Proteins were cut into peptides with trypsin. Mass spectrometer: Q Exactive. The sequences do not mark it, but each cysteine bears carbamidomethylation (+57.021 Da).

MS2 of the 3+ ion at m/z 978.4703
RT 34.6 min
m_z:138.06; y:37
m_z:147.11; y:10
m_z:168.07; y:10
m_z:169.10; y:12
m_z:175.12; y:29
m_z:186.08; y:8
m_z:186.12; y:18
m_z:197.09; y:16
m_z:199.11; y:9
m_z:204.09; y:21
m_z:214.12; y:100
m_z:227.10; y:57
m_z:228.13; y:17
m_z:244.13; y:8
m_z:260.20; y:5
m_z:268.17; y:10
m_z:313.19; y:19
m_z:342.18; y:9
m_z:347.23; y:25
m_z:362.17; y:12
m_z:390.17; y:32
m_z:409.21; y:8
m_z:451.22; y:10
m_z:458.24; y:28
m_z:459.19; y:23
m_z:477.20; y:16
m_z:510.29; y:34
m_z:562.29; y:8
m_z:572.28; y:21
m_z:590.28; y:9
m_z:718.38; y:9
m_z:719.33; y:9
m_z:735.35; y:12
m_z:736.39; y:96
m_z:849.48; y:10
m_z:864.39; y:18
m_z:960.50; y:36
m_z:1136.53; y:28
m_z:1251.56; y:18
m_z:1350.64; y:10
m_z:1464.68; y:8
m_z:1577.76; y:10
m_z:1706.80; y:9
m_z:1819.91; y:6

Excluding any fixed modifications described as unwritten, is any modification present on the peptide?
Modifications to report: none.

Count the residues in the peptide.
27 residues long.

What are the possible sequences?
VNVQAGACEGKLELNVDSGKEYNPGER
Certainty: firm, 99%
Close rivals: none

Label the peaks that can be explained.
214.12,b2+
175.12,y1+
1136.53,y10+
458.24,y4+
572.28,y5+
313.19,b3+
1251.56,y11+
186.12,a2+
864.39,y7+
197.09,b2-NH3+
735.35,y6+
1350.64,y12+
1577.76,y14+
1706.80,y15+
342.18,internal NVQ
1464.68,y13+

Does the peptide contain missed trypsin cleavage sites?
Total missed: 2 (after K11 and K20).

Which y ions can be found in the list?
y1, y4, y5, y6, y7, y10, y11, y12, y13, y14 and y15.

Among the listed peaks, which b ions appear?
b2 and b3.

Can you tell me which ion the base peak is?
m/z: 214.12 | Ion: b2+ | Description: the first 2 residues (VN), charge 1+